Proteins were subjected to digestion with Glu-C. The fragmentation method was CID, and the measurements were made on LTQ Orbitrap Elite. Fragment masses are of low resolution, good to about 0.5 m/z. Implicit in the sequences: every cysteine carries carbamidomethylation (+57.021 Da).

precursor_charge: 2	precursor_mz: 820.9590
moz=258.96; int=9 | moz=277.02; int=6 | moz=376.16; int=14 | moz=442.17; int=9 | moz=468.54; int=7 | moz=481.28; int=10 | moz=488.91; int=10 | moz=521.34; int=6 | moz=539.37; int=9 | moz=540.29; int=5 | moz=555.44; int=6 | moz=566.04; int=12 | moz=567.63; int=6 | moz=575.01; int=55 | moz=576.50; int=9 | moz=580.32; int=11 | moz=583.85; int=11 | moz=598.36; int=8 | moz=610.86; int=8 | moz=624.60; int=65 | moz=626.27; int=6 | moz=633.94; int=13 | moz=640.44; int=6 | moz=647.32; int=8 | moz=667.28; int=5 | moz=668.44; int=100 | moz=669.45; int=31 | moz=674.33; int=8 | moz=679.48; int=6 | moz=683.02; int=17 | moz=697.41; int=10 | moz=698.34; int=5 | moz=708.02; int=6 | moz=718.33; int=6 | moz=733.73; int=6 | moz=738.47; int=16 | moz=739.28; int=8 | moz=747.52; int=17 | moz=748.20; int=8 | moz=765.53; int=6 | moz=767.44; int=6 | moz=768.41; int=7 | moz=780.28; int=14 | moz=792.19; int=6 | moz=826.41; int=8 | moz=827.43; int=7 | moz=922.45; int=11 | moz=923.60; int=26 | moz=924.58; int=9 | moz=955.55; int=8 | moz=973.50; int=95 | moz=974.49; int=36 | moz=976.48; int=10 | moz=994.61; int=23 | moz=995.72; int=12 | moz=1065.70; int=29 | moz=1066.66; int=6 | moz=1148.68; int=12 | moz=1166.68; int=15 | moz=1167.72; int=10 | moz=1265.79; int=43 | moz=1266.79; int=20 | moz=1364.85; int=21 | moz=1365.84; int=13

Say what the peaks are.
y2 277.02; y3 376.16; y5 576.50; y6 647.32; y7 718.33; y10 973.50; y14²⁺ 708.02; b4 468.54; b5 539.37; b6 668.44; b7 765.53; b9 923.60; b10 994.61; b11 1065.70; b12 1166.68; b12²⁺ 583.85; b13 1265.79; b14 1364.85; b14²⁺ 683.02; y10-H2O 955.55; b5-H2O 521.34; b7-H2O 747.52; b12-H2O 1148.68; b12-H2O²⁺ 575.01; a6 640.44; b6 M+1 669.45; b9 M+1 924.58; y10 M+1 974.49; b10 M+1 995.72; b11 M+1 1066.66; b12 M+1 1167.72; b13 M+1 1266.79; b14 M+1 1365.84

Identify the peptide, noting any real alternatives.
LILKAEPGTAATVVEE - almost certain, 99%

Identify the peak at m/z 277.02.
m/z 277.02 is y2: the last 2 residues (EE), charge 1+.

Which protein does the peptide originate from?
Tryptophan synthase (trp2, O13831), residues 243 to 258.